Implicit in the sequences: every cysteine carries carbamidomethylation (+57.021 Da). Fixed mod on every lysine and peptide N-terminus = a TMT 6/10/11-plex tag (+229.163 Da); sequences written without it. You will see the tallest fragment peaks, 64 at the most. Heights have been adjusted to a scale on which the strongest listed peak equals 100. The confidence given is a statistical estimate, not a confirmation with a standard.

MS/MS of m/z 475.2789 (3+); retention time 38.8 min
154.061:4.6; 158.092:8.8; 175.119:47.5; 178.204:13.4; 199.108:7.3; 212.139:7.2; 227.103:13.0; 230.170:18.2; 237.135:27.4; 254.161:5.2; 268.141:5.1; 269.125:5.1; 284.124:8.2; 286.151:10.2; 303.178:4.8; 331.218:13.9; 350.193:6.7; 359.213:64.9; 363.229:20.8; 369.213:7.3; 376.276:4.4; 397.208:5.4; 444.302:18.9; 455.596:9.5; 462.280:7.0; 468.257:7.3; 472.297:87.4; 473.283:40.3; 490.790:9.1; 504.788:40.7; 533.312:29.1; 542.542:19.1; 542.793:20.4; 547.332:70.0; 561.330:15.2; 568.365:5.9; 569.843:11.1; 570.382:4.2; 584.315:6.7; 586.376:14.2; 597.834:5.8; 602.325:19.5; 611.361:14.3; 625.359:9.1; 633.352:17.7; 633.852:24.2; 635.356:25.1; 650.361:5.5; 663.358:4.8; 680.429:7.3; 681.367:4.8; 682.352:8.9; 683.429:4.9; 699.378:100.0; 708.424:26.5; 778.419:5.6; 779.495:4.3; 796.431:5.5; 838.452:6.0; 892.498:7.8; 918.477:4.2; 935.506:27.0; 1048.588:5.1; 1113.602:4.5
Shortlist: {"ELPRPEGLQR": "99%"}
PTMs: only the fixed ones
Theoretical neutral mass: 1422.8146 Da
Intensity explained: 65%
Cleavages seen: 8 of 9
From protein: Sepiapterin reductase (Spr, Q64105)
Taxon: Mus musculus
Precursor neutral mass: 1422.815 Da
Marked peaks:
154.061:4.6 = unassigned; 158.092:8.8 = y1-NH3; 175.119:47.5 = y1; 178.204:13.4 = unassigned; 199.108:7.3 = int(PE-CO); 212.139:7.2 = unassigned; 227.103:13.0 = int(PE); 230.170:18.2 = whole tag; 237.135:27.4 = unassigned; 254.161:5.2 = int(PR); 268.141:5.1 = unassigned; 269.125:5.1 = unassigned; 284.124:8.2 = int(PEG); 286.151:10.2 = y2-NH3; 303.178:4.8 = y2; 331.218:13.9 = a1; 350.193:6.7 = y6++; 359.213:64.9 = b1; 363.229:20.8 = b4++; 369.213:7.3 = unassigned; 376.276:4.4 = unassigned; 397.208:5.4 = int(PEGL); 444.302:18.9 = a2; 455.596:9.5 = unassigned; 462.280:7.0 = unassigned; 468.257:7.3 = y8-NH3++; 472.297:87.4 = b2; 473.283:40.3 = y4; 490.790:9.1 = unassigned; 504.788:40.7 = b7++; 533.312:29.1 = y9++; 542.542:19.1 = unassigned; 542.793:20.4 = unassigned; 547.332:70.0 = unassigned; 561.330:15.2 = b8++; 568.365:5.9 = unassigned; 569.843:11.1 = unassigned; 570.382:4.2 = unassigned; 584.315:6.7 = y5-H2O; 586.376:14.2 = unassigned; 597.834:5.8 = unassigned; 602.325:19.5 = y5; 611.361:14.3 = unassigned; 625.359:9.1 = b9++; 633.352:17.7 = unassigned; 633.852:24.2 = unassigned; 635.356:25.1 = unassigned; 650.361:5.5 = int(PRPEGL); 663.358:4.8 = unassigned; 680.429:7.3 = unassigned; 681.367:4.8 = y6-H2O; 682.352:8.9 = y6-NH3; 683.429:4.9 = unassigned; 699.378:100.0 = y6; 708.424:26.5 = b4-NH3; 778.419:5.6 = unassigned; 779.495:4.3 = unassigned; 796.431:5.5 = unassigned; 838.452:6.0 = y7-NH3; 892.498:7.8 = unassigned; 918.477:4.2 = unassigned; 935.506:27.0 = y8-NH3; 1048.588:5.1 = y9-NH3; 1113.602:4.5 = unassigned

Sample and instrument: In terms of species, the sample is from Mus musculus. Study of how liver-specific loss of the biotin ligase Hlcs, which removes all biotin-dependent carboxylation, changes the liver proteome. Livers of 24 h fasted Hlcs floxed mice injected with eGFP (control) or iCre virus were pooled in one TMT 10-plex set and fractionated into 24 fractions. The peptides result from digestion with trypsin. Acquisition details: instrument Orbitrap Fusion Lumos, fragmentation HCD.